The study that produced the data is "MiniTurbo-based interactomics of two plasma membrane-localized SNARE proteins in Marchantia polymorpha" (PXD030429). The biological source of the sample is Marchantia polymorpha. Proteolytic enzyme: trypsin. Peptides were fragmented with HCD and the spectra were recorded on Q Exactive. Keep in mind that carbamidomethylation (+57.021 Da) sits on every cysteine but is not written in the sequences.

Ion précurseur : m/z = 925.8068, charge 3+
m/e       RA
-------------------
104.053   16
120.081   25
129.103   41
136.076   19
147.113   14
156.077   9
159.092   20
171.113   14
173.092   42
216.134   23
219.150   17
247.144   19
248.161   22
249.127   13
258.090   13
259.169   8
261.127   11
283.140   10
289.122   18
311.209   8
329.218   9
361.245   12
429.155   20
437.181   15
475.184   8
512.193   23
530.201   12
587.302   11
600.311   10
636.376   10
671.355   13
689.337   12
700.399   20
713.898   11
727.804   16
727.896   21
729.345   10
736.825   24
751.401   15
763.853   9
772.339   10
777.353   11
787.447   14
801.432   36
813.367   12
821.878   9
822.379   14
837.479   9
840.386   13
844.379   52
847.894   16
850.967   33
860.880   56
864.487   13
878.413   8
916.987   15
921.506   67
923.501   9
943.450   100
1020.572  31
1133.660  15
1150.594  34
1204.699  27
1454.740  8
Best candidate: RQESVEDVPCGNTVALVGLDQFITK
Probability correct: 0.99
Formula: C119H195N33O41S; Explained intensity: 49%; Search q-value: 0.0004; Protein's organism: Marchantia polymorpha; Precursor neutral mass: 2774.399 Da; Order taken from the database: R1-V5, P9-T13, Q21-F22
Ions assigned: b8 (943.450), y8 (921.506), b7 (844.379), y1-H2O (129.103), y9 (1020.572), y11 (1204.699), imm. F (120.081), b13++ (736.825), y2 (248.161), int. PCGN (429.155), y10 (1133.660), y6 (751.401), y17++ (916.987), b15++ iso1 (822.379), int. VA (171.113), y1 (147.113), int. PC (258.090), y7 (864.487), y3 (361.245), int. PCGNT (530.201), b15-NH3++ (813.367), b14-H2O++ (777.353), y5 (636.376), b6 (729.345), b5 (600.311), b15++ (821.878), b16++ (878.413)